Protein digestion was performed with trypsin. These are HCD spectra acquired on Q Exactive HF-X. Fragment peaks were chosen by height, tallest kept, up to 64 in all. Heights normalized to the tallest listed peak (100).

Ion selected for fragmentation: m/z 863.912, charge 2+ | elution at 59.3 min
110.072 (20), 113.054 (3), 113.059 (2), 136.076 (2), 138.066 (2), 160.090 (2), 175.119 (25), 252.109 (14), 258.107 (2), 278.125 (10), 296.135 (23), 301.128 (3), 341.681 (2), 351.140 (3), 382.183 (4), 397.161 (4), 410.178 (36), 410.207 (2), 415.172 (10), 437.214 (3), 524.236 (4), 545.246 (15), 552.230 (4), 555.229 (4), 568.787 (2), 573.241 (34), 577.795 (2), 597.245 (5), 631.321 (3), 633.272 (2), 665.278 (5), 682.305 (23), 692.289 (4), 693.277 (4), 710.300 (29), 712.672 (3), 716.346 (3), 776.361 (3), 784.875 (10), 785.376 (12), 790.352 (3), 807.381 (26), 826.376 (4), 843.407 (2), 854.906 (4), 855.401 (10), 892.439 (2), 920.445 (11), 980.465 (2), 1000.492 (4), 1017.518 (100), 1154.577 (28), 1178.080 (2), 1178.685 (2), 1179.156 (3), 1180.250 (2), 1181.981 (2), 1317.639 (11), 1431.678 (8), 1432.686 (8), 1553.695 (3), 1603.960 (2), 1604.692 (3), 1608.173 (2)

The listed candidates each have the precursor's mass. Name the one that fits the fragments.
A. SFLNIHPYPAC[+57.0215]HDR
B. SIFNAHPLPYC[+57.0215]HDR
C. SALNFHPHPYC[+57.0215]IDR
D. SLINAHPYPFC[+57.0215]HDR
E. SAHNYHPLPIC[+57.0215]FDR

Selected: E, SAHNYHPLPIC[+57.0215]FDR.

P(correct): 0.99
Annotated peaks:
110.072 immonium H
136.076 immonium Y
175.119 y_1
252.109 internal HN
278.125 b_3-H2O
296.135 b_3
301.128 internal YH
382.183 a_4
410.178 b_4
415.172 internal HNY
437.214 y_3
545.246 a_5
552.230 internal HNYH
555.229 b_5-H2O
568.787 y_9-H2O^2
573.241 b_5
577.795 y_9^2
597.245 y_4
633.272 internal PIC[+57.0215]FD
682.305 a_6
692.289 b_6-H2O
693.277 b_6-NH3
710.300 b_6
716.346 y_11^2
776.361 y_12-NH3^2
784.875 y_12^2
785.376 y_12^2 iso1
790.352 y_6-NH3
807.381 y_6
854.906 prec-H2O^2
855.401 prec-NH3^2
892.439 a_8
920.445 b_8
1000.492 y_8-NH3
1017.518 y_8
1154.577 y_9
1317.639 y_10
1431.678 y_11
1432.686 y_11 iso1